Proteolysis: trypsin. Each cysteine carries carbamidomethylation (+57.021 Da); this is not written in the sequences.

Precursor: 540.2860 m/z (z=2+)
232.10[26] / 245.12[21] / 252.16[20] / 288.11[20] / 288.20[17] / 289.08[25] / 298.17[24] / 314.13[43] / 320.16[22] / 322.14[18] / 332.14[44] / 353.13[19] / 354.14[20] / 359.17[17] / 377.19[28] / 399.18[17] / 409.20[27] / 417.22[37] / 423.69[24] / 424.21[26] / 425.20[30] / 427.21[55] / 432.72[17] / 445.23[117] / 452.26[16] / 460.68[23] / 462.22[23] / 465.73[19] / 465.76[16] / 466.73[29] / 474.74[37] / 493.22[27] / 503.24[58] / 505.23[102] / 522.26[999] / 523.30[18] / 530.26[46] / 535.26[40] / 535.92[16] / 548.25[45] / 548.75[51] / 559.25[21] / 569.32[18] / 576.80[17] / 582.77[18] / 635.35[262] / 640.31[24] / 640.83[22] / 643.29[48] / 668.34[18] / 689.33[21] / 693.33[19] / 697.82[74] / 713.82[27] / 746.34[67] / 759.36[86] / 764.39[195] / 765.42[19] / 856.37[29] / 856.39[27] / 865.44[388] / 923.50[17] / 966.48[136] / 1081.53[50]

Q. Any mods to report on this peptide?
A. No, nothing to report.

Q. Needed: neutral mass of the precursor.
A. M = (m/z − 1.00728) × 2 = 1078.557 Da.

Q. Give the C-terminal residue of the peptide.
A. Arginine, symbol R.

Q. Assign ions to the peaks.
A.
ion	m/z
y4+	522.26
y5+ +I	635.35
y6+ +E	764.39
y7+ +T	865.44
y8+ +T	966.48
b4+	445.23
y2-NH3+	245.12
y4-NH3+	505.23
y7-H2O++	424.21
y8-H2O++	474.74
b4-H2O+	427.21
internal TTE	332.14
internal EIPY	503.24

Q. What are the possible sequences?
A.
1. LTTEIPYSR [0.99]

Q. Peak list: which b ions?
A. b4.

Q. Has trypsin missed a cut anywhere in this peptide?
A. No.

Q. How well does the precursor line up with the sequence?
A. We calculate m/z 540.2902, so the error is -7.8 ppm.